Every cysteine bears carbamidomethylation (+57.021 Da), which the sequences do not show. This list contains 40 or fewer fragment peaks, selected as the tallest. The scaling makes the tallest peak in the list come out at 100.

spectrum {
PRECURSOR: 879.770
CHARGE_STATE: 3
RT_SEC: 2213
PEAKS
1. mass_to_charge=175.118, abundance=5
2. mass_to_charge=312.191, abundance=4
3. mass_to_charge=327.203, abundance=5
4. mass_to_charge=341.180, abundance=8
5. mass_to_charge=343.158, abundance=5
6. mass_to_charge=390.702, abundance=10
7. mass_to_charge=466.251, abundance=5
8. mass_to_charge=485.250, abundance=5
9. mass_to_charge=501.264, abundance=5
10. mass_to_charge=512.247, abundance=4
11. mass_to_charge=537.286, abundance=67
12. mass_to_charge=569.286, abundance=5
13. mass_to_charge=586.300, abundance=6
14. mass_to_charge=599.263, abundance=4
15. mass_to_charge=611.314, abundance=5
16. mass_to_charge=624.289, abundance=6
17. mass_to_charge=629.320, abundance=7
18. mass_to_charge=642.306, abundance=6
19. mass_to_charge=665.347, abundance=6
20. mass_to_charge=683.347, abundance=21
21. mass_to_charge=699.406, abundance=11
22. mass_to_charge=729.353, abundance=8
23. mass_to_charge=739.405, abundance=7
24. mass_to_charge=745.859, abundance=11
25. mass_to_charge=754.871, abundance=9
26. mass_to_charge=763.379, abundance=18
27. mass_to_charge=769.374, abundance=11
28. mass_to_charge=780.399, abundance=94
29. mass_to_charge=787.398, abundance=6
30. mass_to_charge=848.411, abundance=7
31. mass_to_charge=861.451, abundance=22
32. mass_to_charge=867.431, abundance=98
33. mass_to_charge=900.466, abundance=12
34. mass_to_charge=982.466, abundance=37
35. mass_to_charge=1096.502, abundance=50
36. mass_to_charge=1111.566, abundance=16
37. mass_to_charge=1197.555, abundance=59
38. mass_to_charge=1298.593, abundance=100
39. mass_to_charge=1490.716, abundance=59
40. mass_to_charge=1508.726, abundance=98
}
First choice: VAAGSSGVGTITQPLTTNDSPPTYFR (confidence 99%)
Mods: none | Theoretical neutral mass: 2636.3082 Da | Explained intensity: 82% | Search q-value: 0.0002 | Protein match: V-type proton ATPase subunit a (PPAR00522_LOCUS17434, A0A7S0VAI9) | Residues whose order the peaks leave open: V1-V8, G9-T10, T12-Q13, P14-L15, Y24-F25
Annotation:
175.118,y1
312.191,int PLT
390.702,y6^2+
485.250,y3
512.247,b7-H2O
586.300,y4
611.314,b8-H2O
629.320,b8
642.306,int PLTTND
665.347,y5-H2O
683.347,y5
745.859,y13-H2O^2+
754.871,y13^2+
763.379,y6-NH3
769.374,b10-H2O
780.399,y6
787.398,b10
867.431,y7
900.466,b11
982.466,y8
1096.502,y9
1111.566,b13-H2O
1197.555,y10
1298.593,y11
1490.716,y13-H2O
1508.726,y13

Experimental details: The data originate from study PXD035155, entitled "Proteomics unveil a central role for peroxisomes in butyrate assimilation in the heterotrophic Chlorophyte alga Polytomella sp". The origin of the sample is Polytomella sp. SAG 198.80. The protease used was trypsin. Data were collected on Q Exactive HF.